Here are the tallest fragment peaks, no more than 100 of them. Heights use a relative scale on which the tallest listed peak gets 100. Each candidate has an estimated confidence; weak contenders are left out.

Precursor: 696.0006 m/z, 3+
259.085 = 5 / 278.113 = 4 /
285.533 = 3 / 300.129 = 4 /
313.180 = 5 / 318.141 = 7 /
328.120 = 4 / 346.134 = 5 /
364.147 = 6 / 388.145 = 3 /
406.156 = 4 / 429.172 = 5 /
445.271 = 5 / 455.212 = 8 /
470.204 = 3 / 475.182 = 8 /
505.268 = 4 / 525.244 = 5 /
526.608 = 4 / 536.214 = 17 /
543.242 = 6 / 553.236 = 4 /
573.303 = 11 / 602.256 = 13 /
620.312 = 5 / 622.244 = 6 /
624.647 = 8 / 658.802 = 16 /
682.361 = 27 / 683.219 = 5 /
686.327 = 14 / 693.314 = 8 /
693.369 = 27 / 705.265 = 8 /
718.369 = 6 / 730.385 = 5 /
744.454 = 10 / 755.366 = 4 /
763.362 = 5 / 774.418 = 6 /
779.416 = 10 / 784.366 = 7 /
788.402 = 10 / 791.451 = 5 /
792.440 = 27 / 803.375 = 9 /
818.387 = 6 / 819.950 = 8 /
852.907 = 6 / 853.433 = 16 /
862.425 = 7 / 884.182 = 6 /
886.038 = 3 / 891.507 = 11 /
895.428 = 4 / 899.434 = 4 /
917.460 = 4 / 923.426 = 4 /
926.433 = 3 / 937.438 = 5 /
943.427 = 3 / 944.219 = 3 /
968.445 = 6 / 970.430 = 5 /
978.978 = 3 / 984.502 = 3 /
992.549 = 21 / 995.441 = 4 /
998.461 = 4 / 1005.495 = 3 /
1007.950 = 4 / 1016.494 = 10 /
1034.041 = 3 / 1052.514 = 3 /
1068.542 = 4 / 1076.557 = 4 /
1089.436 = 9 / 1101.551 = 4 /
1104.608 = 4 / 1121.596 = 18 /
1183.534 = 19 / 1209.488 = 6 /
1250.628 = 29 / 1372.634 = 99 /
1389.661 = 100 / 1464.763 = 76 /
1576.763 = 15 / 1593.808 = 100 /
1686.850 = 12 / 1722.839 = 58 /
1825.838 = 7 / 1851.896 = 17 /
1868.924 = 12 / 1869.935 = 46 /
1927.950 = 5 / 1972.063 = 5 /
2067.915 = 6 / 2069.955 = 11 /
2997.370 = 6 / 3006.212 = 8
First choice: ESFEETLEETVVSTKKTE
Confidence in the match: secure, 99%
Lower-ranked matches: none in contention
Molecular formula: C89H144N20O37
Intensity explained: 44%
Backbone bonds with an ion: 12 of 17
Protein match: Alpha-internexin (Ina, P23565)
Organism: Rattus norvegicus
Peak annotations:
m/z 693.369: y6
m/z 792.440: y7 +V
m/z 891.507: y8 +V
m/z 992.549: y9 +T
m/z 1121.596: y10 +E
m/z 1250.628: y11 +E
m/z 682.361: y12++ +L
m/z 1464.763: y13 +T
m/z 1593.808: y14 +E
m/z 1722.839: y15 +E
m/z 1869.935: y16 +F
m/z 978.978: y17++ +S
m/z 364.147: b3 +ESF
m/z 774.418: y7-H2O
m/z 1576.763: y14-NH3
m/z 788.402: y14-H2O++
m/z 1851.896: y16-H2O
m/z 346.134: b3-H2O
m/z 475.182: b4-H2O
m/z 705.265: b6-H2O
m/z 388.145: int. FEE-H2O
m/z 406.156: int. FEE
m/z 445.271: int. STKK

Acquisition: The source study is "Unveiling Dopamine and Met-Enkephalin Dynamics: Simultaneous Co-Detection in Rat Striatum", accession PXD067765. The sample is from Rattus norvegicus. Fast-scan cyclic voltammetry at carbon microelectrodes was used to co-detect dopamine and met-enkephalin release in rat striatal slices under electrical stimulation of varying parameters. Peptides released from slices were captured on C18 microbeads and analysed by mass spectrometry to validate the enkephalin signals. Conditions of this sample: material: striatal slice releasate; extract: C18 microbead capture. Digestion: none; peptides measured without protease treatment. The instrument was timsTOF Pro 2.